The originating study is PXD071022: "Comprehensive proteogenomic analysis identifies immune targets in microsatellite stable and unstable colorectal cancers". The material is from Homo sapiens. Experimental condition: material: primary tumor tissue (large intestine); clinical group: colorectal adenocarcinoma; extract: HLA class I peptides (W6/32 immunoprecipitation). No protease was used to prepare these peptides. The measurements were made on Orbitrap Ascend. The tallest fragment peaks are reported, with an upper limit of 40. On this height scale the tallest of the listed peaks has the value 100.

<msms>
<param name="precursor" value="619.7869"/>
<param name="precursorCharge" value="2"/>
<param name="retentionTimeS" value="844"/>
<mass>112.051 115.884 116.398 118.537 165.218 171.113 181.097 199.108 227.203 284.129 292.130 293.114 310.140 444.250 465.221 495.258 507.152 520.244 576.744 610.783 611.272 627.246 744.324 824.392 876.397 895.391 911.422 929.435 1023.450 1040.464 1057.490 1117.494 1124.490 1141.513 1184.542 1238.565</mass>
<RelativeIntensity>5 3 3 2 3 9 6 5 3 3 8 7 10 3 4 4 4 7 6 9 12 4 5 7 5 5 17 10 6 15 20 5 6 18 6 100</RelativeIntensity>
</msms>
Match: PTESSQNGKQY
Reliability: confident
Chemical formula: C51H79N15O21 | Calculated mass: 1237.5575 Da | Mass error: +1.4 ppm | Share of listed intensity explained: 81% | Cleavages seen: 7 of 10 | Protein: ADP-sugar pyrophosphatase (NUDT5, Q9UKK9) | Protein positions: 6-16 | Species: Homo sapiens | Measured neutral mass: 1237.559 Da
Fragment assignments: {"y2": 310.140, "y4": 495.258, "y7": 824.392, "y8": 911.422, "y9": 1040.464, "y10": 1141.513, "b2": 199.108, "b7": 744.324, "b9": 929.435, "b9(2+)": 465.221, "b10": 1057.490, "y2-18": 292.130, "y2-17": 293.114, "y10-17": 1124.490, "b2-18": 181.097, "b10-18(2+)": 520.244, "a2": 171.113, "parent-18(2+)": 610.783, "parent-17(2+)": 611.272, "parent": 1238.565}